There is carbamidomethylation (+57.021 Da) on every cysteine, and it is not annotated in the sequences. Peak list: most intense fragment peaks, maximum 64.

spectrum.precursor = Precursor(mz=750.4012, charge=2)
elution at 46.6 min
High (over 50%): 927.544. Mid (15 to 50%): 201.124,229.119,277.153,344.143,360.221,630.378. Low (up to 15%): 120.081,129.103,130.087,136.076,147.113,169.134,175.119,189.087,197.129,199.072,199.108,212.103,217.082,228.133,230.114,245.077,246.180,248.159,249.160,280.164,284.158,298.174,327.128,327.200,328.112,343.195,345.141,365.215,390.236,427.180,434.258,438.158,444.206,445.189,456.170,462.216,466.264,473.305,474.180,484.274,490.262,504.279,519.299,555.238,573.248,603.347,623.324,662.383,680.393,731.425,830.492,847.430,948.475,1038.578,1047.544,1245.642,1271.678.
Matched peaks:
147.113,y1 +K
248.159,y2 +T
434.258,y4 +SV
630.378,y6 +PV
731.425,y7 +T
830.492,y8 +V
927.544,y9 +P
1271.678,y12 +DTQ
229.119,b2 +VE
344.143,b3 +D
445.189,b4 +T
573.248,b5 +Q
129.103,y1-18
130.087,y1-17
1038.578,y10-17
519.299,y10-18^2+
427.180,b4-18
555.238,b5-18
201.124,a2
169.134,int(PV-28)
189.087,int(DT-28)
197.129,int(PV)
199.072,int(DT-18)
199.108,int(TP)
212.103,int(TQ-18)
217.082,int(DT)
230.114,int(TQ)
245.077,int(ED)
280.164,int(PVT-18)
284.158,int(PVS)
298.174,int(PVT)
474.180,int(EDTQ)
484.274,int(PVSVT)
Peptide: VEDTQPVTPVSVTK - 99%
Elemental formula: C65H110N16O24 | Calculated monoisotopic mass: 1498.7879 Da | Mass error: -0.0 ppm | Intensity explained: 63% | Cleavages seen: 10 of 13 | From protein: Alpha-mannosidase 2C1 (man2c1, A0A671UPM0) | Neutral mass: 1498.788 Da
Likely co-fragmented peptide: AGQPTVTSGSPMAAVK, charge 2, m/z 751.39; its peaks: y2 246.180, y9 847.430, y10 948.475, y11 1047.544, y13 1245.642

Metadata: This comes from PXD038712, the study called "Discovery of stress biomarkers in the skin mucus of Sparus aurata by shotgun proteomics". Species sampled: Sparus aurata. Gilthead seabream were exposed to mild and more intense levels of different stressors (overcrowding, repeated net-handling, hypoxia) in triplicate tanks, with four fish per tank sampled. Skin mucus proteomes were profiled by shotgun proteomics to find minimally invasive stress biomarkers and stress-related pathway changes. Sample conditions: material: skin mucus; treatment: hypoxia. The enzyme used for digestion was trypsin. The instrument in this experiment was Q Exactive.